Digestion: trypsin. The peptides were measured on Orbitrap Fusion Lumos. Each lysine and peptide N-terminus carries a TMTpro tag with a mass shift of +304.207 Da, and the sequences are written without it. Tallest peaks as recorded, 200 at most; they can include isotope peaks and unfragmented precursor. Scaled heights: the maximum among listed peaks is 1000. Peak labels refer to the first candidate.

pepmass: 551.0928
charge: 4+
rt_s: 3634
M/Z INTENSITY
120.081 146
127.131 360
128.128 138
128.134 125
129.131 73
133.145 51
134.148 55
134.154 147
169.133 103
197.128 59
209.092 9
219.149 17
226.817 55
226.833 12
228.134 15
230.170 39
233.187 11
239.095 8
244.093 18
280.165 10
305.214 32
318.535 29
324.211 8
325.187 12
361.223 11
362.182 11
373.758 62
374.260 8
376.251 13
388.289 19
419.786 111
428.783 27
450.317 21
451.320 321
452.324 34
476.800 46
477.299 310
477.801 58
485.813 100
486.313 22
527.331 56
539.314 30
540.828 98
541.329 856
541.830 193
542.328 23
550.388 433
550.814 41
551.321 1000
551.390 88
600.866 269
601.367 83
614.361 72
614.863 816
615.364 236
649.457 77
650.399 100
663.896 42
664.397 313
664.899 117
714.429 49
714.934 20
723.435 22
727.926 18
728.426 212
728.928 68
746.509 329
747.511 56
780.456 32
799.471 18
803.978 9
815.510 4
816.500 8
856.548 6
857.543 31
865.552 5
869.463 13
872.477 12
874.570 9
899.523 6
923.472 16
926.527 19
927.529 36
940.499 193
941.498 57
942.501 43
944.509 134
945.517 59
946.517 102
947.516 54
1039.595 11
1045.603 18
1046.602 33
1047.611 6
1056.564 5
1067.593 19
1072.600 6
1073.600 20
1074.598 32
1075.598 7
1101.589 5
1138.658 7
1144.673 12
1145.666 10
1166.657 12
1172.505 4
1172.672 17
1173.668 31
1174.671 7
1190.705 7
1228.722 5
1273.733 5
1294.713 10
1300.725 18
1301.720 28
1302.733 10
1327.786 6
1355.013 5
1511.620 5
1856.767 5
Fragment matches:
451.320 y1 +K
649.457 y3 +VV
746.509 y4 +P
373.758 y4^2
874.570 y5 +Q
419.786 b2^2 +TK
477.299 b3^2 +D
541.329 b4^2 +Q
1228.722 b5 +F
614.863 b5^2
1327.786 b6 +V
664.397 b6^2
728.426 b7^2 +Q
857.543 y5-17
169.133 internal PV-28
197.128 internal PV
228.134 internal VQ
244.093 internal DQ
325.187 internal VQP
120.081 imm F
305.214 cleaved tag
127.131 reporter ion
128.128 reporter ion
128.134 reporter ion
129.131 reporter ion
133.145 reporter ion
134.148 reporter ion
134.154 reporter ion
374.260 y4^2 13C
452.324 y1 13C
477.801 b3^2 13C
541.830 b4^2 13C
542.328 b4^2 13C2
615.364 b5^2 13C
664.899 b6^2 13C
728.928 b7^2 13C
747.511 y4 13C
Peptide matches:
  TKDQFVQPVVK [99%]
Modified residues: only the fixed ones
Elemental formula: C83[13C]21H172N18[15N]6O26
Precursor mass error: +0.9 ppm
Bonds covered: 8 of 10
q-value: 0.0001